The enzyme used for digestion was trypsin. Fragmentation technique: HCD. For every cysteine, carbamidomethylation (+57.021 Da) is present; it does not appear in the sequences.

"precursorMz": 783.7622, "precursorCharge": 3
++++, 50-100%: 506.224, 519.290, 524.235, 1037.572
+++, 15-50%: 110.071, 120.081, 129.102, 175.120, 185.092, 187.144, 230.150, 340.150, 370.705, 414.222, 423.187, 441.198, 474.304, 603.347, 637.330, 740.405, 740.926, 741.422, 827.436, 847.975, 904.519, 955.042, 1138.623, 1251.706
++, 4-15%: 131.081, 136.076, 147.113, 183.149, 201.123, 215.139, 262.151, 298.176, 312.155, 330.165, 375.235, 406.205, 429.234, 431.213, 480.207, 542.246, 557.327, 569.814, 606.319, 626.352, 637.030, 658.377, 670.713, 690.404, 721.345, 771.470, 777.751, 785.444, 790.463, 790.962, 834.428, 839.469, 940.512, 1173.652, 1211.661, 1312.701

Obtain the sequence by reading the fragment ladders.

The precursor sits at m/z 783.7622 with charge 3+, so the neutral mass is 2348.265 Da.

y fragments, read from the C-terminus, starting with one water and one proton (19.018):
y1 175.120: +156.102 = R
y2 262.151: +87.031 = S
y3 375.235: +113.084 = L/I
y4 474.304: +99.069 = V
y5 603.347: +129.043 = E
y6 740.405: +137.058 = H
y7 827.436: +87.031 = S
y8 940.512: +113.076 = L/I
y9 1037.572: +97.060 = P
y10 1138.623: +101.051 = T
y11 1251.706: +113.083 = L/I
MH+ exceeds the last y ion by 1097.57, corresponding to an unassigned stretch

For the b series, read from the N-terminus and start from a proton (1.007):
b(n) 340.150: +339.143 = an unassigned stretch
b(n) 441.198: +101.048 = T
b(n) 542.246: +101.048 = T
b(n) 1211.661: +669.415 = an unassigned stretch
b(n) 1312.701: +101.040 = T

Joining the ladders at b 542.246 and y 1251.706: 556.33 = an unassigned stretch

That gives (339.143 Da)TT(556.33 Da)LTPLSHEVLSR; these steps do not settle the rest. Each L may be isoleucine.

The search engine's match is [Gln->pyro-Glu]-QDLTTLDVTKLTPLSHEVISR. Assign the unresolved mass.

Gap 339.143 -> [Gln->pyro-Glu]-QDL (339.143)
Gap 556.33 -> LDVTK (556.322)
Calculated mass 2348.259 Da; observed 2348.265 Da.

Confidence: very high
Ion assignments:
- 175.120: y1
- 262.151: y2
- 375.235: y3
- 474.304: y4
- 603.347: y5
- 740.405: y6
- 370.705: y6(2+)
- 827.436: y7
- 414.222: y7(2+)
- 940.512: y8
- 1037.572: y9
- 519.290: y9(2+)
- 1138.623: y10
- 569.814: y10(2+)
- 1251.706: y11
- 626.352: y11(2+)
- 690.404: y12(2+)
- 740.926: y13(2+)
- 790.463: y14(2+)
- 847.975: y15(2+)
- 904.519: y16(2+)
- 955.042: y17(2+)
- 670.713: y18(3+)
- 340.150: b3
- 441.198: b4
- 542.246: b5
- 1211.661: b11
- 1312.701: b12
- 839.469: y15-NH3(2+)
- 423.187: b4-H2O
- 524.235: b5-H2O
- 312.155: a3
- 777.751: precursor-H2O(3+)
- 187.144: LT-CO internal
- 201.123: VT internal
- 215.139: LT internal
- 230.150: TK internal
- 298.176: PLS internal
- 330.165: DLT internal
- 429.234: TLDV internal
- 431.213: DLTT internal
- 110.071: imm. H
- 741.422: y13(2+) iso1
- 790.962: y14(2+) iso1